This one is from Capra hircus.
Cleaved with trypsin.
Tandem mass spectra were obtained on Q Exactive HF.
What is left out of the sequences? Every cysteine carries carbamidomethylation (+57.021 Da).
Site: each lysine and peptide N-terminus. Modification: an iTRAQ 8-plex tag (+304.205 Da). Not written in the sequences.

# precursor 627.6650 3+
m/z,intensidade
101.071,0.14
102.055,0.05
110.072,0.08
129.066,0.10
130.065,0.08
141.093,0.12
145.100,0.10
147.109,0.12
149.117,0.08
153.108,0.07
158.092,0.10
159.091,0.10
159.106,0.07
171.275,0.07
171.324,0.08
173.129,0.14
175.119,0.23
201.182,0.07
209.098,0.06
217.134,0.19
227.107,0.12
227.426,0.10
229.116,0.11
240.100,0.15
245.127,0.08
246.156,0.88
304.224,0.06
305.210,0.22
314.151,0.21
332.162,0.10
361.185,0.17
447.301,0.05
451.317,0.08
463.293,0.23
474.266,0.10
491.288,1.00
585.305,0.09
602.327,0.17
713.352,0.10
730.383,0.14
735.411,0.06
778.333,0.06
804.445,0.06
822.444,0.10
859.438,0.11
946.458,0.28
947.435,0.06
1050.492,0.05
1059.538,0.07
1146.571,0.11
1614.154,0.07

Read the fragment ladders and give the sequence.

Taking the precursor at m/z 627.6650 with its charge of 3+, we get a neutral mass of 1879.973 Da.

For the y series, read from the C-terminus and start from water plus a proton (19.018):
y1 175.119: +156.101 = R
y2 246.156: +71.037 = A
y3 361.185: +115.029 = D
y4 474.266: +113.081 = L/I
y5 602.327: +128.061 = Q
y6 730.383: +128.056 = Q
y8 946.458: +216.075 = a gap, perhaps D + T, or E + S
y9 1059.538: +113.080 = L/I
y10 1146.571: +87.033 = S
From the last y ion to the intact peptide (MH+): 734.41 = a gap of unknown composition

Stepping through the b ions from the N-terminus, beginning from a proton (1.007):
b1 491.288: +490.281 = W with the terminal +304.21
b3 735.411: +244.123 = a gap, perhaps F + P, or L/I + M
b4 822.444: +87.033 = S

So far the sequence reads W[gap 244.123]SL[gap 216.075]QQLDAR, with masses in place of the unread parts. Read L as L or I.

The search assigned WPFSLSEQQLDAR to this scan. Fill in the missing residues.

244.123 Da is PF, whose residues add up to 244.121.
216.075 Da is SE, whose residues add up to 216.075.
Total: 1879.974 Da calculated, 1879.973 Da from the precursor.

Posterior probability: 0.99
Fragment ions:
175.119	y1
246.156	y2
361.185	y3
474.266	y4
602.327	y5
730.383	y6
946.458	y8
1059.538	y9
1146.571	y10
491.288	b1
735.411	b3
822.444	b4
158.092	y1-NH3
585.305	y5-NH3
713.352	y6-NH3
463.293	a1
217.134	PF-CO internal
229.116	LD internal
245.127	PF internal
314.151	PFS-H2O internal
332.162	PFS internal
101.071	immonium Q
102.055	immonium E
159.091	immonium W
305.210	cleaved tag